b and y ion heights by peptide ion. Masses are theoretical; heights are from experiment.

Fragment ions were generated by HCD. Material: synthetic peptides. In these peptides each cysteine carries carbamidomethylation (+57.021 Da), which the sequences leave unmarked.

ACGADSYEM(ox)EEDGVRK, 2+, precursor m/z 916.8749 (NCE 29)
459.304 = 100 <y4>;
289.096 = 87 <b3>;
232.075 = 63 <b2>;
1108.494 = 59 <y9>;
1358.589 = 52 <y11>;
801.341 = 46 <y14^2+>;
881.356 = 39 <y15^2+>;
979.451 = 36 <y8>;
832.416 = 36 <y7>;
703.373 = 34 <y6>;
1473.616 = 33 <y12>;
1271.557 = 33 <y10>;
1601.675 = 32 <y14>;
475.161 = 29 <b5>;
574.331 = 28 <y5>;
303.214 = 26 <y2>;
360.134 = 23 <b4>;
679.798 = 22 <y11^2+>;
737.312 = 15 <y12^2+>;
772.830 = 13 <y13^2+>;
854.299 = 10 <b8>;
1374.446 = 5 <b12>;
562.193 = 5 <b6>;
725.256 = 4 <b7>;
147.113 = 3 <y1>

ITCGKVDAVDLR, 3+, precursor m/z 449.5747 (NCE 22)
566.793 = 100 <y10^2+>;
617.316 = 97 <y11^2+>;
288.203 = 25 <y2>;
215.139 = 21 <b2>;
486.777 = 11 <y9^2+>;
403.230 = 7 <y3>;
688.362 = 5 <y6>;
787.431 = 4 <y7>;
573.336 = 4 <y5>;
502.298 = 4 <y4>;
387.694 = 2 <b7^2+>;
530.261 = 2 <b10^2+>;
972.547 = 1 <y9>;
774.381 = 1 <b7>;
251.653 = 1 <y4^2+>;
175.119 = 1 <y1>

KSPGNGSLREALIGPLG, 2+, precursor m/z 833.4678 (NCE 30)
286.176 = 100 <y3>;
343.198 = 88 <y4>;
725.904 = 77 <y15^2+>;
769.445 = 38 <y8>;
662.373 = 33 <b13^2+>;
795.952 = 31 <b16^2+>;
605.831 = 27 <b12^2+>;
1450.801 = 23 <y15>;
216.134 = 22 <b2>;
1182.684 = 21 <y12>;
1210.654 = 20 <b12>;
1097.570 = 20 <b11>;
1323.738 = 20 <b13>;
690.883 = 16 <b14^2+>;
1380.759 = 13 <b14>;
1537.833 = 13 <y16>;
1353.749 = 13 <y14>;
1296.727 = 12 <y13>;
456.282 = 11 <y5>;
739.410 = 11 <b15^2+>;
189.123 = 9 <y2>

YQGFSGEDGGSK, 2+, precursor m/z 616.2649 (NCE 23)
940.401 = 100 <y10>;
292.129 = 52 <b2>;
736.311 = 22 <y8>;
649.279 = 10 <y7>;
534.733 = 10 <y11^2+>;
349.151 = 8 <b3>;
883.379 = 8 <y9>;
496.219 = 5 <b4>;
348.188 = 4 <y4>;
463.215 = 2 <y5>;
583.251 = 1 <b5>;
1068.459 = 1 <y11>;
592.257 = 1 <y6>;
147.113 = 1 <y1>;
769.315 = 1 <b7>;
291.166 = 1 <y3>;
234.145 = 1 <y2>

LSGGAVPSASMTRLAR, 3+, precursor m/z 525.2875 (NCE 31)
687.370 = 100 <y14^2+>;
730.886 = 87 <y15^2+>;
545.295 = 80 <y10^2+>;
594.830 = 19 <y11^2+>;
201.123 = 13 <b2>;
658.859 = 12 <y13^2+>;
630.348 = 8 <y12^2+>;
1089.583 = 7 <y10>;
175.119 = 5 <y1>;
386.203 = 3 <b5>;
496.769 = 1 <y9^2+>

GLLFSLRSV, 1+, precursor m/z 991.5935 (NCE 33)
284.197 = 100 <b3>;
787.482 = 69 <b7>;
518.297 = 26 <b5>;
874.515 = 25 <b8>;
171.113 = 21 <b2>;
561.336 = 14 <y5>;
431.265 = 14 <b4>;
474.303 = 12 <y4>;
361.219 = 10 <y3>;
708.404 = 9 <y6>;
631.381 = 8 <b6>;
205.118 = 5 <y2>;
821.488 = 4 <y7>

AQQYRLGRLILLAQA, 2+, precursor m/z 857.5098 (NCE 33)
821.991 = 100 <y14^2+>;
200.103 = 36 <b2>;
748.957 = 21 <b13^2+>;
812.986 = 16 <b14^2+>;
656.896 = 12 <b11^2+>;
713.438 = 12 <b12^2+>;
1067.693 = 12 <y10>;
600.354 = 10 <b10^2+>;
218.114 = 10 <y2>;
402.235 = 9 <y4>;
289.151 = 8 <y3>

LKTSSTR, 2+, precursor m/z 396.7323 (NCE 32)
551.278 = 100 <y5>;
175.119 = 22 <y1>;
450.231 = 20 <y4>;
340.190 = 11 <y6^2+>;
679.373 = 11 <y6>;
242.186 = 9 <b2>;
363.199 = 6 <y3>;
276.167 = 1 <y2>

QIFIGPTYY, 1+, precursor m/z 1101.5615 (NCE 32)
389.218 = 100 <b3>;
242.150 = 94 <b2>;
345.145 = 70 <y2>;
543.245 = 51 <y4>;
600.266 = 29 <y5>;
713.350 = 7 <y6>;
502.302 = 6 <b4>;
559.324 = 5 <b5>;
446.192 = 5 <y3>;
182.081 = 5 <y1>;
860.419 = 2 <y7>;
656.377 = 1 <b6>;
920.488 = 1 <b8>;
757.424 = 1 <b7>

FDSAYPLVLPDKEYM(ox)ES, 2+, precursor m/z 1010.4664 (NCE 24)
1436.698 = 100 <y12>;
1014.408 = 80 <y8>;
1127.493 = 50 <y9>;
584.235 = 31 <b5>;
893.424 = 24 <b15^2+>;
893.440 = 24 <b8>;
1006.524 = 20 <b9>;
718.853 = 18 <y12^2+>;
421.172 = 17 <b4>;
800.384 = 16 <y13^2+>;
1226.561 = 11 <y10>;
957.945 = 11 <b16^2+>;
794.372 = 8 <b7>;
382.128 = 8 <y3>;
1599.761 = 6 <y13>;
350.135 = 6 <b3>;
1638.805 = 5 <b14>;
545.191 = 4 <y4>;
1475.742 = 4 <b13>;
263.103 = 4 <b2>;
681.288 = 3 <b6>;
802.329 = 3 <y6>;
1339.645 = 3 <y11>;
917.356 = 2 <y7>;
879.419 = 2 <y15^2+>;
235.092 = 2 <y2>

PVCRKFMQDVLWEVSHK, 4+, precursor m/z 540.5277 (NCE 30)
631.313 = 100 <b10^2+>;
785.394 = 79 <y6>;
581.778 = 78 <b9^2+>;
687.855 = 74 <b11^2+>;
599.315 = 57 <y5>;
470.272 = 51 <y4>;
371.204 = 26 <y3>;
780.894 = 25 <b12^2+>;
393.201 = 24 <y6^2+>;
388.188 = 21 <b9^3+>;
147.113 = 14 <y1>;
197.128 = 13 <b2>;
524.265 = 12 <b8^2+>;
898.478 = 12 <y7>;
284.172 = 11 <y2>;
449.743 = 6 <y7^2+>;
845.416 = 6 <b13^2+>;
300.161 = 4 <y5^2+>;
300.164 = 4 <y7^3+>

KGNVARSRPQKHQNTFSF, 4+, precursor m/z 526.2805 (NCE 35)
166.086 = 100 <y1>;
253.118 = 73 <y2>;
568.312 = 13 <b15^3+>;
617.335 = 9 <b16^3+>;
534.629 = 6 <b14^3+>;
646.345 = 5 <b17^3+>;
496.615 = 3 <b13^3+>;
453.929 = 3 <b12^3+>;
680.389 = 2 <b12^2+>;
658.673 = 2 <y17^3+>;
547.812 = 2 <b10^2+>;
744.419 = 1 <b13^2+>;
801.440 = 1 <b14^2+>;
400.187 = 1 <y3>;
611.860 = 1 <b11^2+>;
408.242 = 1 <b11^3+>;
186.124 = 1 <b2>;
851.964 = 1 <b15^2+>;
399.235 = 1 <b4>;
300.167 = 1 <b3>;
313.690 = 1 <b6^2+>;
365.544 = 1 <b10^3+>